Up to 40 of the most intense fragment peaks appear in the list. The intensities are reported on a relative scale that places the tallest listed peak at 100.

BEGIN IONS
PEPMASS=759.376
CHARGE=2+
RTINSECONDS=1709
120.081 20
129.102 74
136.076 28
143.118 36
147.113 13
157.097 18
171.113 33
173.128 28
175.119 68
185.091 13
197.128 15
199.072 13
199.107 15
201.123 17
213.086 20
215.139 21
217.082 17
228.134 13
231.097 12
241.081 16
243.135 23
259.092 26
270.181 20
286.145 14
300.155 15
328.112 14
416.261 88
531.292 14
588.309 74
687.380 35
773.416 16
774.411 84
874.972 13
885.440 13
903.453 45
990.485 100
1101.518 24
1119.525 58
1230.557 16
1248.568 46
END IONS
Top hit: VGIEESESVGDLQR
Posterior probability: 0.99
Monoisotopic mass: 1516.7369 Da | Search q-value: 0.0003 | Protein: BTB domain transcription factor (AA0117_g10001, A0A177D841) | Measured neutral mass: 1516.737 Da | Order taken from the database: V1-G2, L12-Q13
Peak annotations: 129.102 -> a2, 143.118 -> internal GI-CO, 157.097 -> b2, 171.113 -> internal GI, 175.119 -> y1, 199.072 -> internal ES-H2O, 215.139 -> internal IE-CO, 217.082 -> internal ES, 231.097 -> internal EE-CO, 241.081 -> internal EE-H2O, 243.135 -> internal IE, 259.092 -> internal EE, 270.181 -> b3, 300.155 -> internal GIE, 416.261 -> y3, 531.292 -> y4, 588.309 -> y5, 687.380 -> y6, 774.411 -> y7, 885.440 -> y8-H2O, 903.453 -> y8, 990.485 -> y9, 1101.518 -> y10-H2O, 1119.525 -> y10, 1230.557 -> y11-H2O, 1248.568 -> y11

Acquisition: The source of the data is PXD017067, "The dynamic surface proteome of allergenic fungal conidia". Recorded for this sample: organism: Alternaria alternata; material: resting conidia. Digestion enzyme: trypsin. Recorded on Q Exactive.